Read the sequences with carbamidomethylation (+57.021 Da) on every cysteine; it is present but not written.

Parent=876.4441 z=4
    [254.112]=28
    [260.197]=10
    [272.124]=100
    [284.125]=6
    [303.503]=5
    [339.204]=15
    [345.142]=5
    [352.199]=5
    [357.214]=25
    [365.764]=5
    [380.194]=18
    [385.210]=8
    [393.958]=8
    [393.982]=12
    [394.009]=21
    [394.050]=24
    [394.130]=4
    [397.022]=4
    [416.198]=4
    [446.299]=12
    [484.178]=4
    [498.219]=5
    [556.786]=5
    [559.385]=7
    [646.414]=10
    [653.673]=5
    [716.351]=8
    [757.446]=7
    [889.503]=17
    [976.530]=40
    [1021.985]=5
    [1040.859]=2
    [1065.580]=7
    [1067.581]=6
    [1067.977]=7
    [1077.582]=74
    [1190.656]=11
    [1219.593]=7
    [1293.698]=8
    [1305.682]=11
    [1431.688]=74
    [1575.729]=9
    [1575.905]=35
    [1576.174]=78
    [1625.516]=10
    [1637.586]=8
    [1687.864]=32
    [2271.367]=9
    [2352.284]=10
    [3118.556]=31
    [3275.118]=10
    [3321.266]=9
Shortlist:
1. EAAIPGPQGPPGEKGEKGDPGEVDLTSDQSISVIK	highly likely, 90%
Modified residues: none | Error: -0.1 ppm | Order not fixed by the main ion series: E1-A3, P5-D19, P20-V23, D28-Q29, S32-V33, I34-K35
Matched peaks:
254.112,b3-H2O
260.197,y2
272.124,b3
284.125,int PGE
339.204,int AIPG
357.214,a4
380.194,int PGPQ
385.210,b4
446.299,y4
498.219,int PGEVD
559.385,y5
646.414,y6
757.446,y7-NH3
889.503,y8
976.530,y9
1077.582,y10
1190.656,y11
1305.682,y12
1687.864,y16
3118.556,y31

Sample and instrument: Species sampled: Schistosoma mansoni. The sample: material: esophageal fragment; time: adult, 45 days after mouse infection. Digested with trypsin.